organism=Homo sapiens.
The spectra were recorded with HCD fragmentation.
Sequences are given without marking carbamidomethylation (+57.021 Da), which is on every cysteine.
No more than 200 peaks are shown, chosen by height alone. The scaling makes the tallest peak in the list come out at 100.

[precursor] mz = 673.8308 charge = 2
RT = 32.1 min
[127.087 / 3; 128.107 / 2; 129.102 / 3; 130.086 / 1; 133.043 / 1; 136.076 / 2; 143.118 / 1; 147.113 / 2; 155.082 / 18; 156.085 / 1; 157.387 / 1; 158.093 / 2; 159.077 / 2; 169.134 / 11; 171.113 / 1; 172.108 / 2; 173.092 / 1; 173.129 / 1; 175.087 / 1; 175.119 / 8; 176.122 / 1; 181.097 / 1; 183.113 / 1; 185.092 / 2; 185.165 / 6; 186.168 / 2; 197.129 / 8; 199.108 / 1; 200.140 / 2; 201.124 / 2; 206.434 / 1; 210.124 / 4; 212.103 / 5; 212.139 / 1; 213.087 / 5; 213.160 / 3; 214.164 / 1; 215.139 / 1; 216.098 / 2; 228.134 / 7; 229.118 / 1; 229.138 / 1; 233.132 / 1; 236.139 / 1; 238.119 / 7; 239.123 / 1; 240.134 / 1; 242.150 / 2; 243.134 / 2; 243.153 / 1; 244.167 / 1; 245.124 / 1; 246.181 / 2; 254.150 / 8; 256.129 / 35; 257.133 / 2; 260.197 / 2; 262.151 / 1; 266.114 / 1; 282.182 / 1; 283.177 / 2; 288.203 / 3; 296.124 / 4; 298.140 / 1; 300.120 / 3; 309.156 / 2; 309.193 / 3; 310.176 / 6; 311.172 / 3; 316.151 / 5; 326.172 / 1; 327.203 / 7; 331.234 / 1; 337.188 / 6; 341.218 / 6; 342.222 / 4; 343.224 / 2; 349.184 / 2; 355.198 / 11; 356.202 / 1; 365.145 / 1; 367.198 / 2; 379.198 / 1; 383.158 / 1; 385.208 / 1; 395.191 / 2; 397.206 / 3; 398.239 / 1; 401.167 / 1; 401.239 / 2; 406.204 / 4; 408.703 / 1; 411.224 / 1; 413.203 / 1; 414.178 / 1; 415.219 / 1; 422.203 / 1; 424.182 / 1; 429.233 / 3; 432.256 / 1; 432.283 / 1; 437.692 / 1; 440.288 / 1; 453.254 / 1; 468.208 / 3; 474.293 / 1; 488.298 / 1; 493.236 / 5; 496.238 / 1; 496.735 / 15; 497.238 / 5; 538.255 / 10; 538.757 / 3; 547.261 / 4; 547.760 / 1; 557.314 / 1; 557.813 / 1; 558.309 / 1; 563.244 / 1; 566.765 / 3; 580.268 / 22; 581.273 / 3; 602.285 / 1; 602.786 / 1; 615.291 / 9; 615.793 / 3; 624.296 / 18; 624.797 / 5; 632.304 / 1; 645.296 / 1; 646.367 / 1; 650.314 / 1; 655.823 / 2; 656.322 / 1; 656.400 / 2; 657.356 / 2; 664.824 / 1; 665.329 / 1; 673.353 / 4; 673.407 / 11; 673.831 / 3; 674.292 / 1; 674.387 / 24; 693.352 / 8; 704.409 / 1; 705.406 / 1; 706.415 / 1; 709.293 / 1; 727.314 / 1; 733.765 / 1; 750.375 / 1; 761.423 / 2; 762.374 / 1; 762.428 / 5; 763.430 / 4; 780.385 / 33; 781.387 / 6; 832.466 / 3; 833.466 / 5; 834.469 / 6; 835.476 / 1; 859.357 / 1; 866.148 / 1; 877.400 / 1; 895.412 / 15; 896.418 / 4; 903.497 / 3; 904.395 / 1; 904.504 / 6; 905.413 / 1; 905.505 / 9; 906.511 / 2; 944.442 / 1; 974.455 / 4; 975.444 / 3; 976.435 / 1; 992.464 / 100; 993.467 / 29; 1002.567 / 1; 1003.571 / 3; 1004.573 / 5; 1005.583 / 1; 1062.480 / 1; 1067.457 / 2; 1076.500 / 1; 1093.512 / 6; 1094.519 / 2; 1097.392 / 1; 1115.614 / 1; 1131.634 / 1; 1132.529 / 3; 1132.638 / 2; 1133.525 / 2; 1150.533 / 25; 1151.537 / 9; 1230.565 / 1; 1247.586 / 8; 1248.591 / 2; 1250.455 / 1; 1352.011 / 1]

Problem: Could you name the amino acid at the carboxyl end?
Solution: R = arginine.

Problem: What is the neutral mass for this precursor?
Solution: Evaluating 2 × (m/z − 1.00728) gives 1345.647 Da.

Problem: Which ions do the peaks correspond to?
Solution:
internal-PG-CO 127.087
internal-PG 155.082
internal-PG isotope 156.085
y1-NH3 158.093
internal-GT 159.077
a2 169.134
internal-TP-CO 171.113
internal-SL-CO 173.129
y1 175.119
y1 isotope 176.122
internal-TP-H2O 181.097
internal-SL-H2O 183.113
internal-PD-CO 185.092
b2 197.129
internal-TP 199.108
internal-SL 201.124
internal-PD 213.087
b3-H2O 236.139
internal-PGT-H2O 238.119
internal-PGT-H2O isotope 239.123
y2-NH3 245.124
b3 254.150
internal-PGT 256.129
internal-PGT isotope 257.133
y2 262.151
internal-DSL-H2O 298.140
internal-PDS 300.120
internal-DSL 316.151
a4 327.203
b4-H2O 337.188
y3 349.184
b4 355.198
b4 isotope 356.202
internal-TPDS 401.167
y4 406.204
internal-PDSL 413.203
internal-PGTPD 468.208
y5 493.236
y10^2 496.735
y10^2 isotope 497.238
y11-H2O^2 538.255
y11-H2O^2 isotope 538.757
y11^2 547.261
y11^2 isotope 547.760
y6-NH3 563.244
y12-H2O^2 566.765
y6 580.268
y6 isotope 581.273
y13-H2O^2 615.291
y13-H2O^2 isotope 615.793
y13^2 624.296
y13^2 isotope 624.797
p-H2O^2 664.824
p-H2O^2 isotope 665.329
p^2 673.831
y7 693.352
y8-H2O 762.374
y8 780.385
y8 isotope 781.387
y9-H2O 877.400
y9 895.412
y9 isotope 896.418
y10-H2O 974.455
y10-NH3 975.444
y10 992.464
y10 isotope 993.467
y11 1093.512
y11 isotope 1094.519
y12-H2O 1132.529
y12-H2O isotope 1133.525
y12 1150.533
y12 isotope 1151.537
y13-NH3 1230.565
y13 1247.586
y13 isotope 1248.591

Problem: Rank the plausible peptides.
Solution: VPGTPDSLSSGSSR 99%

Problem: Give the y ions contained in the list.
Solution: y1, y2, y3, y4, y5, y6, y7, y8, y9, y10, y11, y12 and y13.

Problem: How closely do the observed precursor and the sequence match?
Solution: The theoretical value, m/z 673.8310, yields a relative error of -0.2 ppm.

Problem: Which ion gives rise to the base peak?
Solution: The peak at m/z 992.464 comes from y10, that is, the last 10 residues (PDSLSSGSSR), charge 1+.

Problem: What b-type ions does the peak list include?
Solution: b2, b3 and b4.